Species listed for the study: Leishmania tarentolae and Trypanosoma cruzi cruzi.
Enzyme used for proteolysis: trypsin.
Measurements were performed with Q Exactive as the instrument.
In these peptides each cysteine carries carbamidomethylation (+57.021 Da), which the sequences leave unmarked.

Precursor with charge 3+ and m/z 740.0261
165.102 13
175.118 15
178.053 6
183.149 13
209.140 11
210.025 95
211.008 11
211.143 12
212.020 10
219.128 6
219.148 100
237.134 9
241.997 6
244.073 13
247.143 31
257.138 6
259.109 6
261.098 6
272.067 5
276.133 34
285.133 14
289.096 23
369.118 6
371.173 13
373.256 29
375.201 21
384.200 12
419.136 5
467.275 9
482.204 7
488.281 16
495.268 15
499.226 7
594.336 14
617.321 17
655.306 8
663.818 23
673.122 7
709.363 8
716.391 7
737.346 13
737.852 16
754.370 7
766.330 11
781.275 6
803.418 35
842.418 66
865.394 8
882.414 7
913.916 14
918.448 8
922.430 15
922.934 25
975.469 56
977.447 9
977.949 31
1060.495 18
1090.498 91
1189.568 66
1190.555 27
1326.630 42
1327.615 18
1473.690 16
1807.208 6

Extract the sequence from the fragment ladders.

The 3+ precursor ion, m/z 740.0261, has neutral mass 2217.056 Da.

Start at 19.018 (water plus a proton) and follow the y series from the C-terminus:
y1 175.118: +156.100 = R
y3 373.256: +198.138 = a gap consistent with V + V
y4 488.281: +115.025 = D
y5 617.321: +129.040 = E
y6 716.391: +99.070 = V
y7 803.418: +87.027 = S
y8 918.448: +115.030 = D
y9 975.469: +57.021 = G
y10 1090.498: +115.029 = a gap consistent with D
y11 1189.568: +99.070 = V
y12 1326.630: +137.062 = H
y13 1473.690: +147.060 = F
Step from the final y ion to the whole peptide (MH+): 744.37 = a gap of unknown composition

b ions in order from the N-terminus, measured from a proton (1.007):
b2 247.143: +246.136 = possibly F + V (order not shown)
b3 375.201: +128.058 = Q

Across the two ladders, b 375.201 to the complement of y 1473.690: 370.18 = a gap of unknown composition

Sequence with mass gaps: [246.136 Da]Q[370.18 Da]FHV[115.029 Da]GDSVED[198.138 Da]R.

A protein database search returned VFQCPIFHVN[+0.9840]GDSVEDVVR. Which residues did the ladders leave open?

VF weighs 246.137, for the gap of 246.136.
C[+57.0215]PI weighs 370.167, for the gap of 370.18.
N[+0.9840] weighs 115.027, for the gap of 115.029.
VV weighs 198.137, for the gap of 198.138.
The peptide's calculated mass is 2217.052 Da.

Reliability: 99%
Peak labels: 175.118 y1, 373.256 y3, 488.281 y4, 617.321 y5, 716.391 y6, 803.418 y7, 918.448 y8, 975.469 y9, 1090.498 y10, 1189.568 y11, 1326.630 y12, 663.818 y12(2+), 1473.690 y13, 737.346 y13(2+), 842.418 y15(2+), 922.430 y16(2+), 247.143 b2, 375.201 b3, 655.306 y12-NH3(2+), 913.916 y16-NH3(2+), 977.447 y17-H2O(2+), 977.949 y17-NH3(2+), 219.148 a2, 183.149 internal PI-CO, 209.140 internal HV-CO, 211.143 internal PI, 237.134 internal HV, 257.138 internal FH-CO, 261.098 internal QC-CO, 276.133 internal FQ, 285.133 internal FH, 289.096 internal QC, 371.173 internal CPI, 384.200 internal FHV, 495.268 internal PIFH, 499.226 internal FHVN[+0.9840], 594.336 internal PIFHV, 709.363 internal PIFHVN[+0.9840], 737.852 y13(2+) iso1, 922.934 y16(2+) iso1